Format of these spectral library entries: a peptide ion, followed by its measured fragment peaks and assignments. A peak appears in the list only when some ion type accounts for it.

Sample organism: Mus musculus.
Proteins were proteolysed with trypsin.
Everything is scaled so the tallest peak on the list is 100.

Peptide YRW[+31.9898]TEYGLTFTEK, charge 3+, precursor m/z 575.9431
102.055 -- 16 "immonium E"
120.081 -- 18 "immonium F"
129.102 -- 22 "y1-H2O"
130.086 -- 8 "y1-NH3"
136.076 -- 100 "immonium Y"
143.118 -- 12 "internal GL-CO"
147.113 -- 15 "y1"
171.112 -- 5 "internal GL"
215.138 -- 4 "internal LT"
221.128 -- 8 "internal TF-CO"
249.122 -- 5 "internal TF"
258.143 -- 8 "y2-H2O"
276.154 -- 7 "y2"
303.145 -- 14 "b2-NH3"
320.174 -- 9 "b2"
377.203 -- 21 "y3"
520.231 -- 5 "b3-H2O"
524.271 -- 17 "y4"
538.241 -- 32 "b3"
625.319 -- 32 "y5"
639.286 -- 9 "b4"
738.404 -- 11 "y6"
740.331 -- 11 "a5"
750.317 -- 8 "b5-H2O"
768.330 -- 34 "b5"
795.426 -- 32 "y7"
958.488 -- 20 "y8"
988.415 -- 12 "b7"
Est. probability: 90%

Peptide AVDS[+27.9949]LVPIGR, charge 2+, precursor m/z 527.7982
143.118 -- 100 "a2"
171.113 -- 37 "b2"
175.119 -- 13 "y1"
183.149 -- 7 "internal PI-CO"
197.129 -- 4 "internal VP"
211.144 -- 5 "internal PI"
232.140 -- 5 "y2"
286.140 -- 9 "b3"
344.145 -- 8 "internal DS[+27.9949]L"
424.268 -- 4 "y4-H2O"
425.253 -- 12 "y4-NH3"
442.277 -- 99 "y4"
443.212 -- 5 "internal VDS[+27.9949]L"
541.346 -- 34 "y5"
654.429 -- 12 "y6"
751.452 -- 3 "y7-H2O"
769.456 -- 27 "y7"
884.483 -- 96 "y8"
Est. probability: 90%